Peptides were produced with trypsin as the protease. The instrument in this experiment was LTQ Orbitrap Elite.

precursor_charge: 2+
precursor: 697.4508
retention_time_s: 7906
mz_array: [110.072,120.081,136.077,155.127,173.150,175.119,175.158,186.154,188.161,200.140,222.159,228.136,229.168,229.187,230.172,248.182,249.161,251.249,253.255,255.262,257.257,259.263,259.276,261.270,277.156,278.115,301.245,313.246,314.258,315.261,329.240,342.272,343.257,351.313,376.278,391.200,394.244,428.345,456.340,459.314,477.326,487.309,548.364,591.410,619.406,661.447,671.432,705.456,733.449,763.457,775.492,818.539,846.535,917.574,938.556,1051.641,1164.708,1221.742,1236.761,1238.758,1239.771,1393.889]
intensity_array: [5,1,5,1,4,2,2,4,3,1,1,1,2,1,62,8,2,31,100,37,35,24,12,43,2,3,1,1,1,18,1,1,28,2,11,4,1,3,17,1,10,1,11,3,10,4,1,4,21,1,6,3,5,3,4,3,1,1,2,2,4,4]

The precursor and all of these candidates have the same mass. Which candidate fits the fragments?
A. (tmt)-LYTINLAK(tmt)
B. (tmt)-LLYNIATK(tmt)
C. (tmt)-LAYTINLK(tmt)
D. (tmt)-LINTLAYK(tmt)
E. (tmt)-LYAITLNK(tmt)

Choice B, (tmt)-LLYNIATK(tmt). Totals of matched b and y ions: 3 for A, 13 for B, 3 for C, 6 for D and 3 for E.

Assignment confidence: 0.99
Ion assignments: 136.077 -> Y immonium | 230.172 -> whole tag | 315.261 -> a1 | 343.257 -> b1 | 376.278 -> y1 | 391.200 -> int(LYN) | 428.345 -> a2 | 456.340 -> b2 | 459.314 -> y2-H2O | 477.326 -> y2 | 548.364 -> y3 | 591.410 -> a3 | 619.406 -> b3 | 661.447 -> y4 | 705.456 -> a4 | 733.449 -> b4 | 775.492 -> y5 | 818.539 -> a5 | 846.535 -> b5 | 917.574 -> b6 | 938.556 -> y6 | 1051.641 -> y7 | 1393.889 -> prec